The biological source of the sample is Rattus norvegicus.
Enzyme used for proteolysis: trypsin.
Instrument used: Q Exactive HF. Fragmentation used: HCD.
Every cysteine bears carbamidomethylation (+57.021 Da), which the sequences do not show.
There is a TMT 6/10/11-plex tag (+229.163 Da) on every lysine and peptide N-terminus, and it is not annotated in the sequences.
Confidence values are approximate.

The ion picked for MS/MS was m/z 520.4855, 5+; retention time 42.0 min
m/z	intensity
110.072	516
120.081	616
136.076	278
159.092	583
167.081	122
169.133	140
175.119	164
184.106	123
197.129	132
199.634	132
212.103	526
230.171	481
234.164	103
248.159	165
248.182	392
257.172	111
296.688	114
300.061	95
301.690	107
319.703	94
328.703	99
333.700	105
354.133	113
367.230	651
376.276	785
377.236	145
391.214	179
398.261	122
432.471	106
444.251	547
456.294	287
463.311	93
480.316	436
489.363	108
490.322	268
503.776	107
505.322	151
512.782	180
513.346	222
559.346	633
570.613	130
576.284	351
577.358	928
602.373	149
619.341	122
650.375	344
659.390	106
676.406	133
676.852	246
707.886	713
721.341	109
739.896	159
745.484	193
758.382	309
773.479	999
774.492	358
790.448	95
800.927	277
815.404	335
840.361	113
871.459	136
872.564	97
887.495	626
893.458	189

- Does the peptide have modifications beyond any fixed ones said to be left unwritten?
  No, nothing to report.

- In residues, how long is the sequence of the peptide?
  Length: 18 residues.

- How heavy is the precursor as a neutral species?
  2597.391 Da, obtained as 5 × (m/z − 1.00728).

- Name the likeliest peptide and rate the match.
  #1 FLSPVVPNYDNVHPNYHK | 99%

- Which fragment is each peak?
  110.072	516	imm. H
120.081	616	imm. F
136.076	278	imm. Y
159.092	583	?
167.081	122	?
169.133	140	int(PV-CO)
175.119	164	?
184.106	123	?
197.129	132	int(PV)
199.634	132	?
212.103	526	int(PN)
230.171	481	tag ion
234.164	103	?
248.159	165	?
248.182	392	?
257.172	111	y2 2+
296.688	114	?
300.061	95	?
301.690	107	?
319.703	94	?
328.703	99	?
333.700	105	?
354.133	113	?
367.230	651	?
376.276	785	y1
377.236	145	b1
391.214	179	?
398.261	122	?
432.471	106	?
444.251	547	y5 2+
456.294	287	?
463.311	93	?
480.316	436	?
489.363	108	?
490.322	268	b2
503.776	107	?
505.322	151	?
512.782	180	y6 2+
513.346	222	?
559.346	633	b3-H2O
570.613	130	?
576.284	351	y12 3+
577.358	928	b3
602.373	149	?
619.341	122	y8 2+
650.375	344	?
659.390	106	?
676.406	133	y3
676.852	246	y9 2+
707.886	713	?
721.341	109	?
739.896	159	?
745.484	193	a5
758.382	309	y10 2+
773.479	999	b5
774.492	358	?
790.448	95	y4
800.927	277	?
815.404	335	y11 2+
840.361	113	?
871.459	136	?
872.564	97	?
887.495	626	y5
893.458	189	?

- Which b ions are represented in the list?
  b1, b2, b3 and b5.

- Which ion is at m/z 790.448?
  The ion observed at m/z 790.448 is y4. It represents the last 4 residues (NYHK), charge 1+.

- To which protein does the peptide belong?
  Eukaryotic translation initiation factor 3 subunit L (Eif3l, A0A8I5ZLD0), residues 477 to 494.